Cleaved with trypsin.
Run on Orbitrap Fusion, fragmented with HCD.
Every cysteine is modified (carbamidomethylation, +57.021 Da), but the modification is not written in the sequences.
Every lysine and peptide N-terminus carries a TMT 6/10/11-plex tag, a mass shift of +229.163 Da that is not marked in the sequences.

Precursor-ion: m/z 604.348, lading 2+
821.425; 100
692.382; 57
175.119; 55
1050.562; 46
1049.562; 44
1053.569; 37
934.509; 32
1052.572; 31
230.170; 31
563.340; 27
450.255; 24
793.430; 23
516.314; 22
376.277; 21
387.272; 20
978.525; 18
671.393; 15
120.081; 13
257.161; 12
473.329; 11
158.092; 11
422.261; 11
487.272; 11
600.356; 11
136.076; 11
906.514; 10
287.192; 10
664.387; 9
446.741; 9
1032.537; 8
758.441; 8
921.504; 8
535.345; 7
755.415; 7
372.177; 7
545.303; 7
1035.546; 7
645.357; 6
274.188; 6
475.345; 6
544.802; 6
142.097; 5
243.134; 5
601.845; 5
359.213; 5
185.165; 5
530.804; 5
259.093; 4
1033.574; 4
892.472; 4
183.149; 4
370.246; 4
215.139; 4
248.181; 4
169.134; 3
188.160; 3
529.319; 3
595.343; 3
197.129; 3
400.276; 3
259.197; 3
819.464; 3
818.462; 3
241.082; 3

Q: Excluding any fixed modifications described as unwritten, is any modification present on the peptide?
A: Nope.

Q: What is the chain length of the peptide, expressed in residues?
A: 8 residues.

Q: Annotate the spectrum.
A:
175.119,y1
274.188,y2
387.272,y3
516.314,y4
645.357,y5
758.441,y6
921.504,y7
287.192,b1
450.255,b2
563.340,b3
692.382,b4
821.425,b5
934.509,b6
1033.574,b7
158.092,y1-NH3
257.161,y2-NH3
370.246,y3-NH3
259.197,a1
422.261,a2
535.345,a3
664.387,a4
793.430,a5
906.514,a6
595.343,prec-H2O++
215.139,int LE-CO
241.082,int EE-H2O
243.134,int LE
259.093,int EE
372.177,int LEE
136.076,Imm-Y
230.170,whole tag

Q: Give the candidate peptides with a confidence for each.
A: GYLEELVR (0.99)

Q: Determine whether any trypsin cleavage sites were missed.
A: The peptide contains none.

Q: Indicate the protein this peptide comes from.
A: RUN domain-containing protein 3A (Rundc3a, A6HJI8), residues 266 to 273; it is shared, with other genes numbering 1.

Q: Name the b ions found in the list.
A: b1, b2, b3, b4, b5, b6 and b7.

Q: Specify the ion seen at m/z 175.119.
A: m/z 175.119: y1, the last residue (R), charge 1+.